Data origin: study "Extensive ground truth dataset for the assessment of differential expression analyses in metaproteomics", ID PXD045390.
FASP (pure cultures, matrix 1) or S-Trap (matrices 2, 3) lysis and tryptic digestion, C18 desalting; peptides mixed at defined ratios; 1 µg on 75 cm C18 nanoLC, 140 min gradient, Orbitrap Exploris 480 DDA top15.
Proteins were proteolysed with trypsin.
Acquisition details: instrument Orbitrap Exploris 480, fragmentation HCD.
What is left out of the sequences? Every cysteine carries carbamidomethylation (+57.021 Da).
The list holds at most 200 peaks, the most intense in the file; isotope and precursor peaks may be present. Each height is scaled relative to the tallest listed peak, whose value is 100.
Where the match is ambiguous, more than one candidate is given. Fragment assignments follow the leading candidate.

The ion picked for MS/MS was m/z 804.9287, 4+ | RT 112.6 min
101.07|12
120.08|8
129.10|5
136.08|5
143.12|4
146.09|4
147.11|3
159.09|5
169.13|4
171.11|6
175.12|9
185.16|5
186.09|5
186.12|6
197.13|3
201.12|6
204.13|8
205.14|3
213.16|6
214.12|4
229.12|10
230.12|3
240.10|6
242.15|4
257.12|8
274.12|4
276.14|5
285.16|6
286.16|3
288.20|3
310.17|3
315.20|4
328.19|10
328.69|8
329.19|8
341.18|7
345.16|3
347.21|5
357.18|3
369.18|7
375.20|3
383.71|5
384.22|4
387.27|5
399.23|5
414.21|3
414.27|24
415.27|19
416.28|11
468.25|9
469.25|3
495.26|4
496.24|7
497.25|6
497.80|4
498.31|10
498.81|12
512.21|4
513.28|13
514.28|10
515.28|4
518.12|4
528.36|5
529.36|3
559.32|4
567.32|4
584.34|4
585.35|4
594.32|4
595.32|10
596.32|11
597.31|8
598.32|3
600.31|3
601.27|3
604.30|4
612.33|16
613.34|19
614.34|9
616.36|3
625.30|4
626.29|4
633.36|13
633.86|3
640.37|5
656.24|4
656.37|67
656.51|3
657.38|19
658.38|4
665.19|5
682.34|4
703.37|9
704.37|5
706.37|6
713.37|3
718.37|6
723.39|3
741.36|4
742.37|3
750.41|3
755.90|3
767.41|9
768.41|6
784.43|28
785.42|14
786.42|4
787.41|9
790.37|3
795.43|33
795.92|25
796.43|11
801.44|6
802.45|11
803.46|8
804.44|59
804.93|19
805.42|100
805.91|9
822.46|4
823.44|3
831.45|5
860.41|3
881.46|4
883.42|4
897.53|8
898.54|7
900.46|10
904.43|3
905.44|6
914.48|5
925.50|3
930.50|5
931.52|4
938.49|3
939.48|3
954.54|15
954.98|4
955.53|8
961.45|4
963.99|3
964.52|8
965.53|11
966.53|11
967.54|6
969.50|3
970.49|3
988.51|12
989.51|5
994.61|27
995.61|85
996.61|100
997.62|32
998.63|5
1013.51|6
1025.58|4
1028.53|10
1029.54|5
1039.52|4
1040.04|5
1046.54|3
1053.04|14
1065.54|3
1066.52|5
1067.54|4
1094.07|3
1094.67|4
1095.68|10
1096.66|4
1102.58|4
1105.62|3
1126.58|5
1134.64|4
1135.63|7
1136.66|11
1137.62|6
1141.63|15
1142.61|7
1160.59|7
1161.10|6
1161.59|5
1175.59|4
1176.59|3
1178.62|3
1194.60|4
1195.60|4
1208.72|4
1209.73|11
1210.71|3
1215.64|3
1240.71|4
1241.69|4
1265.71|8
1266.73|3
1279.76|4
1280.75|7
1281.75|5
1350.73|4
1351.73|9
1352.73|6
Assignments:
y(1)+: 175.12
y(2)+: 288.20
y(3)+: 387.27
y(5)+: 559.32
y(6)+: 656.37
y(7)+: 784.43
y(8)+: 897.53
y(9)+: 954.54
y(10)+: 1025.58
y(22)++: 1102.58
b(3)+: 276.14
b(4)+: 375.20
b(11)+: 1013.51
b(12)+: 1126.58
b(22)++: 1039.52
b(25)++: 1160.59
y(7)-NH3+: 767.41
y(7)-H2O++: 383.71
y(12)-NH3++: 597.31
y(22)-NH3++: 1094.07
b(6)-NH3+: 601.27
b(13)-H2O+: 1195.60
a(4)+: 347.21
precursor++++: 804.93
imm Q: 101.07
imm F: 120.08
y(7)-H2O++ 13C: 384.22
y(6)+ 13C: 657.38
y(6)+ 13C2: 658.38
y(7)-NH3+ 13C: 768.41
y(9)+ 13C: 955.53
Sequences that fit:
* AFGVNEGPGALISEVRPGSPAANAGIQPGDVIR (confidence 0.90)
Modifications: none
Elemental formula: C140H226N42O45
Observed mass: 3215.686 Da